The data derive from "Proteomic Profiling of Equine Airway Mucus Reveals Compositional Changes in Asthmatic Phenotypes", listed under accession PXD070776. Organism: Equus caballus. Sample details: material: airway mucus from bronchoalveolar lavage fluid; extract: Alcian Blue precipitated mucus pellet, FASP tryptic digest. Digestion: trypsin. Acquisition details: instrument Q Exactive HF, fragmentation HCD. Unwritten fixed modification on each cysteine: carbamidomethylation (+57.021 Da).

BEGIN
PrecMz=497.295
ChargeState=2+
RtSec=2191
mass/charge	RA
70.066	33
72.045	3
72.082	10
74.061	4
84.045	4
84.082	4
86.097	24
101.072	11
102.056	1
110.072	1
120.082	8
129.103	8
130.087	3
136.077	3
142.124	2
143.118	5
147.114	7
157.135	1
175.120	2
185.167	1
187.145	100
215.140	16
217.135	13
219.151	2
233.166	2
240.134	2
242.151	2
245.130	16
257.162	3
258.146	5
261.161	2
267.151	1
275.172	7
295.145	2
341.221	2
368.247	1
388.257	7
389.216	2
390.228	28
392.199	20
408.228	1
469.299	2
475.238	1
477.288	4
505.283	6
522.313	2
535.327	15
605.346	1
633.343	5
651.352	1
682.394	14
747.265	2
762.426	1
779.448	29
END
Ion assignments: 147.114 = y1 +K | 275.172 = y2 +Q | 388.257 = y3 +L | 535.327 = y4 +F | 682.394 = y5 +F | 779.448 = y6 +P | 390.228 = y6 2+ | 215.140 = b2 +TL | 129.103 = y1-H2O | 130.087 = y1-NH3 | 257.162 = y2-H2O | 258.146 = y2-NH3 | 762.426 = y6-NH3 | 74.061 = a1 | 187.145 = a2 | 217.135 = int PF-CO | 233.166 = int FL-CO | 242.151 = int LQ | 245.130 = int PF | 261.161 = int FL | 267.151 = int FF-CO | 295.145 = int FF | 392.199 = int PFF | 408.228 = int FFL | 505.283 = int LPFF | 633.343 = int PFFLQ | 70.066 = imm P | 84.045 = imm Q-NH3 | 84.082 = imm K-NH3 | 86.097 = imm L/I | 101.072 = imm Q | 120.082 = imm F
Proposed peptides:
- TLPFFLQK, 0.99
Mods: none
Chemical formula: C50H76N10O11
Theoretical neutral mass: 992.5695 Da
Backbone bonds with an ion: 6 of 7
Organism: Equus caballus
Precursor neutral mass: 992.575 Da
Order not fixed by the main ion series: T1-L2